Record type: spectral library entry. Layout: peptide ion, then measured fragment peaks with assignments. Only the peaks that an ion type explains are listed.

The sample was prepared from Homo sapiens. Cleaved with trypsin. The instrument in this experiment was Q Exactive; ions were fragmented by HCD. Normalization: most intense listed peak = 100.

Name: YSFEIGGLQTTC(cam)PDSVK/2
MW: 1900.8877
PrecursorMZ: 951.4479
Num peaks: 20
120.080 23 immonium F
129.101 11 y1-H2O
136.075 21 immonium Y
147.112 13 y1
364.146 14 internal SFE
380.156 18 b3-H2O
390.199 10 internal FEI
477.232 17 internal SFEI
527.207 42 b4
545.291 28 y5
705.314 24 y6
806.364 17 y7
907.409 26 y8
1017.447 9 y9-H2O
1018.442 13 y9-NH3
1035.467 31 y9
1148.550 13 y10
1205.572 28 y11
1262.592 100 y12
1375.666 24 y13
Certainty: firm, 99%

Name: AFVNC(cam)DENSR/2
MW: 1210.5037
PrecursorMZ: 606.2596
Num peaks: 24
120.081 31 immonium F
133.043 2 immonium C(cam)
175.119 2 y1
191.118 67 a2
214.119 9 internal VN
219.113 79 b2
219.149 8 internal FV-CO
247.145 3 internal FV
262.151 3 y2
318.182 13 b3
376.195 5 y3
390.649 2 y6++
432.226 4 b4
447.670 13 y7++
488.693 4 y8-NH3++
497.206 10 y8++
505.234 14 y4
620.263 25 y5
763.262 2 y6-NH3
780.295 43 y6
877.308 12 y7-NH3
894.336 100 y7
976.384 4 y8-NH3
993.404 61 y8
Certainty: firm, 99%

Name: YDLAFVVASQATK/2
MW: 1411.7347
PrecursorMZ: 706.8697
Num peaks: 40
120.080 15 immonium F
129.101 5 y1-H2O
130.085 4 y1-NH3
136.074 43 immonium Y
147.111 8 y1
157.132 5 internal LA-CO
185.127 7 internal LA
201.121 4 internal DL-CO
219.111 5 internal AF
219.147 4 internal FV-CO
229.116 5 internal DL
247.141 6 internal FV
248.159 8 y2
251.100 11 a2
279.094 52 b2
300.152 19 internal DLA
318.178 6 internal AFV
319.197 7 y3
332.194 7 internal LAF
364.183 5 a3
392.177 64 b3
430.227 2 y4-NH3
431.260 4 internal LAFV
435.217 8 a4
445.205 2 b4-H2O
447.219 8 internal DLAF
463.213 26 b4
517.258 4 y5-NH3
534.284 29 y5
582.287 10 a5
605.319 46 y6
610.279 13 b5
681.349 2 a6
686.375 5 y7-H2O
704.386 100 y7
709.346 7 b6
803.453 89 y8
950.521 99 y9
1021.557 46 y10
1134.640 19 y11
Certainty: firm, 99%

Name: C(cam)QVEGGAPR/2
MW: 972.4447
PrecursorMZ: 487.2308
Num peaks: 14
133.043 34 a1
255.144 4 y2-NH3
271.087 5 b2-H2O
272.069 22 b2-NH3
272.172 7 y2
289.096 68 b2
388.165 24 b3
400.230 7 y4
457.251 67 y5
478.224 21 precursor-H2O++
478.722 23 precursor-H2O++ iso1
586.296 83 y6
685.361 100 y7
796.393 7 y8-NH3
Certainty: firm, 99%